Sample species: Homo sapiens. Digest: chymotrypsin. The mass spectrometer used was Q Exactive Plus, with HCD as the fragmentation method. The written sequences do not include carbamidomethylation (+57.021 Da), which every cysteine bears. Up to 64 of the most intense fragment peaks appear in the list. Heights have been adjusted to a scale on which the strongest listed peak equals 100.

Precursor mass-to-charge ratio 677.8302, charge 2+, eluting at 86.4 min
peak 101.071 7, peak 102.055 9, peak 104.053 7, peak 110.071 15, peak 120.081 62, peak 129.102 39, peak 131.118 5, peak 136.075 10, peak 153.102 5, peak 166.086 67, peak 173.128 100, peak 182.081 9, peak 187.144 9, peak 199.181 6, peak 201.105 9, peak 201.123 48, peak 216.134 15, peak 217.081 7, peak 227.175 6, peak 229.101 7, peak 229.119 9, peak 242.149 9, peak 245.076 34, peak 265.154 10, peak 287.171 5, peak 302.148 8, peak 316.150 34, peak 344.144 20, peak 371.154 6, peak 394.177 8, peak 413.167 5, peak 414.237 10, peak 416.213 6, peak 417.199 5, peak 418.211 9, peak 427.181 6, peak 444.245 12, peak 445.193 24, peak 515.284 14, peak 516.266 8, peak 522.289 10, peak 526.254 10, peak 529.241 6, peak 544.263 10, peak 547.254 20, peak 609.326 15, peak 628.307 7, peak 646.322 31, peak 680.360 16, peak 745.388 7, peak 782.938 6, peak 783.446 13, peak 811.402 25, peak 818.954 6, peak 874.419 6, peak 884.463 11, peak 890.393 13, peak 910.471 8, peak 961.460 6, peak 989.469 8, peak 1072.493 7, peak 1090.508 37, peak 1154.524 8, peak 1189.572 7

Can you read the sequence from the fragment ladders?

Given a precursor m/z of 677.8302 and a charge of 2+, the neutral mass equals 1353.646 Da.

Reading the y ions from the C-terminus, with water plus a proton (19.018) as the start:
y1 166.086: +147.068 = F
y2 265.154: +99.068 = V
y4 522.289: +257.135 = tentatively A + W, or E + K, or R + T, order unknown
y5 609.326: +87.037 = S
y6 680.360: +71.034 = A
y7 811.402: +131.042 = M
y8 910.471: +99.069 = V
Remaining mass between the last y ion and MH+: 444.18 = unidentified residues

The b series goes from the N-terminus, and its starting value is a proton (1.007):
b2 201.123: +200.116 = tentatively L/I + S, or T + V, order unknown
b3 316.150: +115.027 = D
b4 445.193: +129.043 = E
b5 544.263: +99.070 = V
b? 961.460: +417.197 = unidentified residues
b? 1090.508: +129.048 = E
b? 1189.572: +99.064 = V
Step from the final b ion to the whole peptide (MH+ - H2O): 147.07 = F

Joining the ladders at b 961.460 and y 522.289: 128.09 = K

Putting the steps together: [200.116 Da]DEVMASKEVF. This is not a full sequence.

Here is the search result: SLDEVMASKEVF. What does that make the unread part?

200.116 = SL (calculated 200.116)
Whole peptide: calculated 1353.649 Da, measured 1353.646.

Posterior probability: 0.99
Ion assignments: a2 = 173.128, y1 = 166.086, immonium F = 120.081, b2 = 201.123, b10 = 1090.508, internal DE = 245.076, b3 = 316.150, y7 = 811.402, b4 = 445.193, internal DEV = 344.144, y6 = 680.360, internal SK = 216.134, y5 = 609.326, internal SKEV = 444.245, b5-H2O = 526.254, y2 = 265.154, y4 = 522.289, b5 = 544.263, internal LD = 229.119, immonium E = 102.055, internal MASK = 418.211, a5 = 516.266, y8 = 910.471, b10-H2O = 1072.493, b11 = 1189.572, immonium M = 104.053, internal DE-CO = 217.081, b4-H2O = 427.181, internal ASKE = 416.213, b9 = 961.460, a4 = 417.199, internal ASK = 287.171